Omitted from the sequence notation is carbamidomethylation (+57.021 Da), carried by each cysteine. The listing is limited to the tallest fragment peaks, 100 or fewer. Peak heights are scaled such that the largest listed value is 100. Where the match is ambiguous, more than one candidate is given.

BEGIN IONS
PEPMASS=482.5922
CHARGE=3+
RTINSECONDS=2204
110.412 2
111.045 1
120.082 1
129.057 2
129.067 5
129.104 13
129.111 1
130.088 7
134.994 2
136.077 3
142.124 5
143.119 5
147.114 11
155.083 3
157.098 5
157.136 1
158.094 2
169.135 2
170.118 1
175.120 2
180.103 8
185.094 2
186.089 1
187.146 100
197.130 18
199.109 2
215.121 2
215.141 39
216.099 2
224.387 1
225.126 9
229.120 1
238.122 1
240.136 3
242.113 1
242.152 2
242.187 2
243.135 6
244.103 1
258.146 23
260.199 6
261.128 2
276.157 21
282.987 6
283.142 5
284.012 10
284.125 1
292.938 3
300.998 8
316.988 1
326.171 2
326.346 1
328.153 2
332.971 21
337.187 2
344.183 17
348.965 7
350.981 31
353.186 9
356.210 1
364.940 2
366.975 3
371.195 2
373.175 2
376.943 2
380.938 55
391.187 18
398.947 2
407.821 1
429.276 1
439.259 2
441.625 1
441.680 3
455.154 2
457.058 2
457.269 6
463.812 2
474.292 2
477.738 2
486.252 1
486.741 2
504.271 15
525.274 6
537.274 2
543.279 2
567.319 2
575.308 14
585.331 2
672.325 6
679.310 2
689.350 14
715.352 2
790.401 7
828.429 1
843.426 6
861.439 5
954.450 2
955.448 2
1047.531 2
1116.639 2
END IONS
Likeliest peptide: TIEIQATNALDEK
Posterior probability: 0.99
Modified residues: none
Error: +9.6 ppm
Matched intensity: 59%
Bond coverage: 11 of 12
Protein: Leucine zipper transcription factor-like protein 1 (LZTFL1, Q9NQ48)
Order not shown by the fragments: T1-I2
Assigned peaks: y1-H2O (129.104) | y1-NH3 (130.088) | y1 (147.114) | internal NA-CO (158.094) | internal NA (186.089) | a2 (187.146) | b2-H2O (197.130) | b2 (215.141) | internal TN (216.099) | internal IE-H2O (225.126) | internal LD (229.120) | internal IQ (242.152) | internal IE (243.135) | y2-H2O (258.146) | y2 (276.157) | b3-H2O (326.171) | b3 (344.183) | internal EIQ-H2O (353.186) | internal EIQ (371.195) | y3-H2O (373.175) | y3 (391.187) | a4 (429.276) | b4-H2O (439.259) | b4 (457.269) | y9-NH3^2+ (486.741) | y4 (504.271) | y10-NH3^2+ (543.279) | b5-H2O (567.319) | y5 (575.308) | b5 (585.331) | y6-NH3 (672.325) | y6 (689.350) | y7 (790.401) | y8-H2O (843.426) | y8 (861.439)

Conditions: Sample: Homo sapiens. Proteolysis was carried out with trypsin. Spectra were acquired by HCD fragmentation.